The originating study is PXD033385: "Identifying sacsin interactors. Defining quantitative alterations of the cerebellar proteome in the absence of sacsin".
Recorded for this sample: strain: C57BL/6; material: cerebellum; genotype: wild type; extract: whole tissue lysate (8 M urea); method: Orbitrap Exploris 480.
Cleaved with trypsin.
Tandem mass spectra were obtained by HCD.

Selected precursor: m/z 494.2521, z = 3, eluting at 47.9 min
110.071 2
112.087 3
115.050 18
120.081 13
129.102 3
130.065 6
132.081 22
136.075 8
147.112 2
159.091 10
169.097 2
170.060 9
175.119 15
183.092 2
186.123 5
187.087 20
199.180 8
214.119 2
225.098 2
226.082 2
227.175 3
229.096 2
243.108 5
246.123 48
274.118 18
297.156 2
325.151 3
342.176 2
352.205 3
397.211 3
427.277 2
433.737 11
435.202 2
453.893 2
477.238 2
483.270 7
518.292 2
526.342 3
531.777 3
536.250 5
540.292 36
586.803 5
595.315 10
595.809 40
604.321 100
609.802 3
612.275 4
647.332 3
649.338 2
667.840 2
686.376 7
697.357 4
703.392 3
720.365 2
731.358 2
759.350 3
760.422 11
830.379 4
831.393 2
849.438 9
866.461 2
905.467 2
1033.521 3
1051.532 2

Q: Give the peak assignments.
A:
- 175.119: y(1) +R
- 352.205: y(5)++
- 866.461: y(6) +Y
- 433.737: y(6)++
- 483.270: y(7)++ +V
- 540.292: y(8)++ +N
- 604.321: y(9)++ +Q
- 697.357: y(10)++ +W
- 274.118: b(2) +SW
- 427.277: y(3)-NH3
- 526.342: y(4)-NH3
- 686.376: y(5)-NH3
- 849.438: y(6)-NH3
- 531.777: y(8)-NH3++
- 595.809: y(9)-NH3++
- 246.123: a(2)
- 186.123: internal NV-CO
- 214.119: internal NV
- 243.108: internal QN
- 342.176: internal QNV
- 112.087: imm(R-NH3)
- 136.075: imm(Y)
- 159.091: imm(W)

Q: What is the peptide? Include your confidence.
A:
* SWQNVYC(+57.02)VLRR (confidence 0.99)
Apparently also in the isolation window: REYYFAITMER [z=3] - y(3) 435.202, y(4) 536.250, b(4) 612.275, y(5) 649.338, y(6) 720.365, b(5) 759.350, b(6) 830.379